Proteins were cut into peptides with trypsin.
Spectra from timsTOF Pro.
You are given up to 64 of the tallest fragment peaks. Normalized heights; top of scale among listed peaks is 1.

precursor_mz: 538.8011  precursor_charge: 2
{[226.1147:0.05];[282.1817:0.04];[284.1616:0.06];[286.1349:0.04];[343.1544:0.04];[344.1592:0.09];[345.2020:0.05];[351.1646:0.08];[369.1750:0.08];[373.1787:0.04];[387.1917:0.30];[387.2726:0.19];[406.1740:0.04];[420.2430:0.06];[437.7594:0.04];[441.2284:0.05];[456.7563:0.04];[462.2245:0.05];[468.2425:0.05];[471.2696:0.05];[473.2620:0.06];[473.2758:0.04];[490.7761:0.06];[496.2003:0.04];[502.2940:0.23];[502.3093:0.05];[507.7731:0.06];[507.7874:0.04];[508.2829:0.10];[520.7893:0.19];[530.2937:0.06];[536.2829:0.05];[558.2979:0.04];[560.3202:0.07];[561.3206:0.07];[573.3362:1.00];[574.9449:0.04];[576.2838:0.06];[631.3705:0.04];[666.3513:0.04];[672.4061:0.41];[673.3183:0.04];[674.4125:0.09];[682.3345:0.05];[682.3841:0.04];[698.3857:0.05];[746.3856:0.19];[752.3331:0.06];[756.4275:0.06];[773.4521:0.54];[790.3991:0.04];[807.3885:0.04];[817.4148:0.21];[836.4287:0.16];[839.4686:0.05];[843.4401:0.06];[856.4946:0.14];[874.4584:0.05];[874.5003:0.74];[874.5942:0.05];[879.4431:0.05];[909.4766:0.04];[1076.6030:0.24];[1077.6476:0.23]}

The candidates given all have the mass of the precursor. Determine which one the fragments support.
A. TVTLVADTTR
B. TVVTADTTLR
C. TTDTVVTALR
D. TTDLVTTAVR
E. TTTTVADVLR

E; TTTTVADVLR. Matched b and y ions stand at 0 for A, 0 for B, 2 for C, 2 for D and 7 for E.

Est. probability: 0.99
What each peak is:
387.1917: b4-H2O
387.2726: y3
437.7594: y8++
502.2940: y4
530.2937: parent-NH3++
573.3362: y5
672.4061: y6
756.4275: y7-NH3
773.4521: y7
856.4946: y8-H2O
874.5003: y8
1076.6030: parent